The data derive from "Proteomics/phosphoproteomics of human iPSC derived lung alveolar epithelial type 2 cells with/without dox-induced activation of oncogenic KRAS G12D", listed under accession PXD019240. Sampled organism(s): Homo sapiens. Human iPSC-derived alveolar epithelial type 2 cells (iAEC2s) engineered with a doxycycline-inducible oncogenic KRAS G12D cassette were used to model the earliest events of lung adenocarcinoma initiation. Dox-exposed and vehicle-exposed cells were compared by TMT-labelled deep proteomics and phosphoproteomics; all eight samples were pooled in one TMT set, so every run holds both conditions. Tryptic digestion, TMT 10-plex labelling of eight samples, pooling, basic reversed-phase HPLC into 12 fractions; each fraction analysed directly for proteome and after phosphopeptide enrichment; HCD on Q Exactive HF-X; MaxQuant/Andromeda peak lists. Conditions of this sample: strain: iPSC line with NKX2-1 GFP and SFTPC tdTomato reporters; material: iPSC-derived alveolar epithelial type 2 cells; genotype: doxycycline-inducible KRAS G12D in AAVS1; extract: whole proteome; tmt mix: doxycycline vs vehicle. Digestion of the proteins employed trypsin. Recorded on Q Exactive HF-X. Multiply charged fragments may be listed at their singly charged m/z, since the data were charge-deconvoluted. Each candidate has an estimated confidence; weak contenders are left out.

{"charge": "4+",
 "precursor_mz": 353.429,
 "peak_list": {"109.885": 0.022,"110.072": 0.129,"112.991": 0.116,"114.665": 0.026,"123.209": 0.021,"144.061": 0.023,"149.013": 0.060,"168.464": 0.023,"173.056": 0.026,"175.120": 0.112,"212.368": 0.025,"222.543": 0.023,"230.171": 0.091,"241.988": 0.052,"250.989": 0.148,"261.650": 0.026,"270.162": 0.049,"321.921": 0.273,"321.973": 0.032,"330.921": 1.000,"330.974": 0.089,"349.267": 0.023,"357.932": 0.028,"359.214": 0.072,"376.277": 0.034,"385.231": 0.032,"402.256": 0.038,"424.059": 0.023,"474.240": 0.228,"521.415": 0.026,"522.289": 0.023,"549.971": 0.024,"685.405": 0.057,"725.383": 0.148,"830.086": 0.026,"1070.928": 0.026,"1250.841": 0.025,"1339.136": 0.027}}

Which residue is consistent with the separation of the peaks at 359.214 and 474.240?
The separation is 115.026, consistent with aspartate (D) at residue mass 115.027.

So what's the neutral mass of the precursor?
1409.687 Da, found by subtracting 1.00728 from the m/z and multiplying the difference by 4.

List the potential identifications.
(+229.16)-EDPDGEHARR (confidence 0.99)

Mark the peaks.
474.24 = b2+, 725.38 = y6+, 110.07 = imm. H, 175.12 = y1+, 230.17 = tag ion, 359.21 = b1+, 270.16 = y4++, 402.26 = y3+, 385.23 = y3-NH3+, 261.65 = y4-NH3++, 522.29 = y4-NH3+

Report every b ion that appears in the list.
b1 and b2.

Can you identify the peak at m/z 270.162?
The m/z 270.162 peak is y4++, meaning the last 4 residues (HARR), charge 2+.